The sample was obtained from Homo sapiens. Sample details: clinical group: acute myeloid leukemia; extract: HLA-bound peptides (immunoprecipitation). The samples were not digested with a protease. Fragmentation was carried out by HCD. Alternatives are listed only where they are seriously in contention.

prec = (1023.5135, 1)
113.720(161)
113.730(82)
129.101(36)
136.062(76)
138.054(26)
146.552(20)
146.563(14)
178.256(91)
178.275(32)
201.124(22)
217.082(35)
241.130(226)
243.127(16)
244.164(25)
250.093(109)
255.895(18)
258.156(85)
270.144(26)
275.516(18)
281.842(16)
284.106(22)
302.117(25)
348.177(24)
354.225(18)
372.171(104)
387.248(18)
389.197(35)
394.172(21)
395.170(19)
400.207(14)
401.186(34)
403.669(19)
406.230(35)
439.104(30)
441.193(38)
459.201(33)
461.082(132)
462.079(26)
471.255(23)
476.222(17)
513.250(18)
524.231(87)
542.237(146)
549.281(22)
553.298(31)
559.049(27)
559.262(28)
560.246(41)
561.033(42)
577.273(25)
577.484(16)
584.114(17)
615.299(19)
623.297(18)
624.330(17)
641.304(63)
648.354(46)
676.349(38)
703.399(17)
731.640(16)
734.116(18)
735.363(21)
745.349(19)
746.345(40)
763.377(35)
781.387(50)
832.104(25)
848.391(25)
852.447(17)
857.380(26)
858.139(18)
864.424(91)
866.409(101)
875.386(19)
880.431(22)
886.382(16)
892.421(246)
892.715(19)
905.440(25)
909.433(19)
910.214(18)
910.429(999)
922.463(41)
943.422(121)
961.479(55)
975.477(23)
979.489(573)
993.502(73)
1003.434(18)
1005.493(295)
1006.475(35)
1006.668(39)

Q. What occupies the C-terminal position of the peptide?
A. L/I = leucine or isoleucine.

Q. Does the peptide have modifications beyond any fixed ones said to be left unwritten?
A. No modifications to list.

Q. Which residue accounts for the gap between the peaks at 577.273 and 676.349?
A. Spacing 99.076 -> valine (V), residue mass 99.068.

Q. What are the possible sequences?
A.
- TRMSTVSEL (confidence 0.99)

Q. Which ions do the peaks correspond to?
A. 258.156 [b2], 348.177 [y3], 389.197 [b3], 459.201 [b4-NH3], 476.222 [b4], 549.281 [a5], 559.262 [b5-H2O], 560.246 [b5-NH3], 577.273 [b5], 648.354 [a6], 676.349 [b6], 746.345 [b7-NH3], 763.377 [b7], 864.424 [a8], 875.386 [b8-NH3], 892.421 [b8], 905.440 [y8-NH3], 922.463 [y8], 1005.493 [prec-H2O], 1006.475 [prec-NH3]

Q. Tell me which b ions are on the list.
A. b2, b3, b4, b5, b6, b7 and b8.

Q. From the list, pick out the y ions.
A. y3 and y8.